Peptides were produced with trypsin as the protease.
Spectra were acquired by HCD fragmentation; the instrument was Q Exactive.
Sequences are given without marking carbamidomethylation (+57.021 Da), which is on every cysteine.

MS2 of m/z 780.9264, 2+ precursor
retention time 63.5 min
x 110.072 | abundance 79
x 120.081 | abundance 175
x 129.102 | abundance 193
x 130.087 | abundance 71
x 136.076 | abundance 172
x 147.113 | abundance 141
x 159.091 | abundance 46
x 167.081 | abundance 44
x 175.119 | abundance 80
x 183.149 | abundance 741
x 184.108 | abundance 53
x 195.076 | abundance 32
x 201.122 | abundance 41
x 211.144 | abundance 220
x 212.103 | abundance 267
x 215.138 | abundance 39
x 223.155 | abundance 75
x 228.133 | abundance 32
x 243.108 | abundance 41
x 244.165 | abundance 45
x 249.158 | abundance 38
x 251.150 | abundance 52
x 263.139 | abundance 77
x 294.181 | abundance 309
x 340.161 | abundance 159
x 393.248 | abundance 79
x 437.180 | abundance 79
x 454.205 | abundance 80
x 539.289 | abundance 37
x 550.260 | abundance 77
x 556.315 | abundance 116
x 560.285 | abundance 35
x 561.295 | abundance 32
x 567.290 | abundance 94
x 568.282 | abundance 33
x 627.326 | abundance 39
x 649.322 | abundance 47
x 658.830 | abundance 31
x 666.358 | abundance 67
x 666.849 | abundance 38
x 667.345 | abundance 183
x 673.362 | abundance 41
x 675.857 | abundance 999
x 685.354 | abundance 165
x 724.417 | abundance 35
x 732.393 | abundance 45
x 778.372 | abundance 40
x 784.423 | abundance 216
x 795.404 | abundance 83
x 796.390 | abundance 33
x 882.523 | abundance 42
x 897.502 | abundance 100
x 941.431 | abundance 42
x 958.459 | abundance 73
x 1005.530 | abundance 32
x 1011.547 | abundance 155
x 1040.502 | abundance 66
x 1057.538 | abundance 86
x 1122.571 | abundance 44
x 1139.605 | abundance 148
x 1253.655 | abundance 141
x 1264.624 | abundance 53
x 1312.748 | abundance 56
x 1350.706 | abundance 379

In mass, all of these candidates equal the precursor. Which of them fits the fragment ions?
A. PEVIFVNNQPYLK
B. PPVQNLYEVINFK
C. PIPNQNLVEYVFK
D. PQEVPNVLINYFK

Chosen: C (PIPNQNLVEYVFK). Per candidate, the matched b and y ions number 2 for A, 4 for B, 16 for C and 3 for D.

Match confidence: 0.99
Fragment annotation:
ion	m/z
y11++	675.86
a2	183.15
y11	1350.71
y2	294.18
internal PN	212.10
b2	211.14
y6	784.42
y1-H2O	129.10
y5-H2O	667.35
imm F	120.08
imm Y	136.08
y5	685.35
internal PNQ	340.16
y8	1011.55
y9	1139.61
y10	1253.66
y1	147.11
y4	556.32
y7	897.50
internal PNQNL	567.29
internal PNQN	454.21
y3	393.25
internal YV	263.14
y1-NH3	130.09
internal PNQNLV	666.36
internal PN-CO	184.11
y12++	732.39
y9-NH3	1122.57
internal NQ	243.11
y10++	627.33
y11-H2O++	666.85
y4-NH3	539.29
b9	1005.53
y9-H2O++	561.30
internal NL	228.13